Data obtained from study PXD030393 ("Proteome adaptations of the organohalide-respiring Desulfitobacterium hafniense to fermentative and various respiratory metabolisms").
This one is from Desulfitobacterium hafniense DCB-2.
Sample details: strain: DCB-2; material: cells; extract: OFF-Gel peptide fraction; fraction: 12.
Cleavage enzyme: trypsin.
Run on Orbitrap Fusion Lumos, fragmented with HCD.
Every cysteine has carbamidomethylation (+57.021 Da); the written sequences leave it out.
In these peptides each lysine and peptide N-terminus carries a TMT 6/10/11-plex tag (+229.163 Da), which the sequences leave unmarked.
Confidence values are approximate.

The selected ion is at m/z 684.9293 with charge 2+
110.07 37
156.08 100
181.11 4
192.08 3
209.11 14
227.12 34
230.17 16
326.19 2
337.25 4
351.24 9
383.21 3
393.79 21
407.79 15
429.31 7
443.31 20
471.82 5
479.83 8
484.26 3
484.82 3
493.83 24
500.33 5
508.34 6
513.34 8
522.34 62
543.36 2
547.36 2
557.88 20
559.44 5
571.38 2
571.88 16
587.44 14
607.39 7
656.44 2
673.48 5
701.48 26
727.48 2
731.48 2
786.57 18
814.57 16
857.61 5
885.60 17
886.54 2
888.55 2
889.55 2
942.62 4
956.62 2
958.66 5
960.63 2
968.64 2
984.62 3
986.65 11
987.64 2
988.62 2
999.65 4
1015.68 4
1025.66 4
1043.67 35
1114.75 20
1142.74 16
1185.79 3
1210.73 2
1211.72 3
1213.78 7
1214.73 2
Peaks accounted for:
y1: 156.08
y2: 227.12
y3: 326.19
y4: 383.21
y5: 484.26
b1: 587.44
b2: 701.48
b3: 814.57
b4: 885.60
b4++: 443.31
b5: 986.65
b5++: 493.83
b6: 1043.67
b6++: 522.34
b7: 1142.74
b7++: 571.88
b8: 1213.78
b8++: 607.39
y2-H2O: 209.11
b5-H2O: 968.64
b5-H2O++: 484.82
b6-H2O: 1025.66
b6-H2O++: 513.34
a1: 559.44
a2: 673.48
a3: 786.57
a4: 857.61
a5: 958.66
a6: 1015.68
a7: 1114.75
a8: 1185.79
immonium H: 110.07
whole tag: 230.17
Peptide: KNIATGVAH (99%)
Calculated mass: 1367.8291 Da
Precursor mass error: +10.9 ppm
Share of listed intensity explained: 79%
Cleavages seen: 8 of 8
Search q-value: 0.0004
Cleavage: one end was not made by the enzyme